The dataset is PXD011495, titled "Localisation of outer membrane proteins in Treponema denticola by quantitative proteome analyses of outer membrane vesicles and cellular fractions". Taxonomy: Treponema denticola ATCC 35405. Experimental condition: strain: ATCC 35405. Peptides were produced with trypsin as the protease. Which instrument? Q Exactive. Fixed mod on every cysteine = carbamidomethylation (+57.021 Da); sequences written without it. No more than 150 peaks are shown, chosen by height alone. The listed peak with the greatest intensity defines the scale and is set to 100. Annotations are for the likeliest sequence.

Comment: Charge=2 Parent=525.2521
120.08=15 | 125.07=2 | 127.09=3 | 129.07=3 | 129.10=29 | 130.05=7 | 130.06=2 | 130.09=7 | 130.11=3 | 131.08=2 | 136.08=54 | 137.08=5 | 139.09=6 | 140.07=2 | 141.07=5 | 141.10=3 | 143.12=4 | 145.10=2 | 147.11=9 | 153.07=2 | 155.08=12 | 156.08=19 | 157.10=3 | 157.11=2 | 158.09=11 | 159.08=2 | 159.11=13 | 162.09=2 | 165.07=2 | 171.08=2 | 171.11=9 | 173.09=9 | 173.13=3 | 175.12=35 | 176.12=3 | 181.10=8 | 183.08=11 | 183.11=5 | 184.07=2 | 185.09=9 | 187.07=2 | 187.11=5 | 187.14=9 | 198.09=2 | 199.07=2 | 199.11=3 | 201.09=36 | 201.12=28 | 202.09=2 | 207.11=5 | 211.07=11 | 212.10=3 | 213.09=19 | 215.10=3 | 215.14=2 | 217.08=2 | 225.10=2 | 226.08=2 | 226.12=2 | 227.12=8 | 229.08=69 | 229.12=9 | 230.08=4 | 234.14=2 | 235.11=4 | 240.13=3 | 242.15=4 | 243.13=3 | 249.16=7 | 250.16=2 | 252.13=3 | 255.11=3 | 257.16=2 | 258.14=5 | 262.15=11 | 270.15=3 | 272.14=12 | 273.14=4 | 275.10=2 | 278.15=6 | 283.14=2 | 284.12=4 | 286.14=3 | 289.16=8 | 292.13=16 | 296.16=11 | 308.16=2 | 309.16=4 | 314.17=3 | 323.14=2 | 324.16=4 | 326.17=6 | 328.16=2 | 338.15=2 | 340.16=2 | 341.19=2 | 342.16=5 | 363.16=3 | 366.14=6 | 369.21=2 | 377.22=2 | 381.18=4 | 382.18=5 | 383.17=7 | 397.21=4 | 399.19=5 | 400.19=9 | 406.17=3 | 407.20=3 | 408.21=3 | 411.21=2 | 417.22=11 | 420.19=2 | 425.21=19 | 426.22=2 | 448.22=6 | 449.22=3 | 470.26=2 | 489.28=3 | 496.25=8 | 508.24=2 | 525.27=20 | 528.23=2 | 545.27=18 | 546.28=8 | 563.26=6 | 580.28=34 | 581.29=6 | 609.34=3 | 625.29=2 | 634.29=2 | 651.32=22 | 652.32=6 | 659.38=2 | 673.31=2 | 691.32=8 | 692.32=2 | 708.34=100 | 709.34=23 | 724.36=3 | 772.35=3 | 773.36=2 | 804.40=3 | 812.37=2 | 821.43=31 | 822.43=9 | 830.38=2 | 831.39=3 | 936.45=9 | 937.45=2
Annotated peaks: 175.12 = y1 +R, 289.16 = y2 +N, 417.22 = y3 +Q, 580.28 = y4 +Y, 651.32 = y5 +A, 708.34 = y6 +G, 821.43 = y7 +L, 936.45 = y8 +D, 229.08 = b2 +[Acetyl]-AD, 342.16 = b3 +L, 399.19 = b4 +G, 157.11 = y1-H2O, 158.09 = y1-NH3, 272.14 = y2-NH3, 400.19 = y3-NH3, 563.26 = y4-NH3, 634.29 = y5-NH3, 691.32 = y6-NH3, 804.40 = y7-NH3, 211.07 = b2-H2O, 324.16 = b3-H2O, 381.18 = b4-H2O, 201.09 = a2, 314.17 = a3, 129.07 = int. GA, 143.12 = int. LG-CO, 171.11 = int. LG, 207.11 = int. AY-CO, 235.11 = int. AY, 242.15 = int. LGA, 286.14 = int. DLG, 292.13 = int. YQ, 363.16 = int. AYQ, 406.17 = int. YQN, 420.19 = int. GAYQ, 136.08 = immonium Y, 137.08 = immonium Y isotope, 176.12 = y1 isotope, 230.08 = b2 isotope, 273.14 = y2-NH3 isotope, 581.29 = y4 isotope, 652.32 = y5 isotope, 692.32 = y6-NH3 isotope, 709.34 = y6 isotope, 822.43 = y7 isotope, 937.45 = y8 isotope
Shortlist:
#1 [Acetyl]-ADLGAYQNR (85%)
Calculated mass: 1048.4938 Da | Neutral mass: 1048.490 Da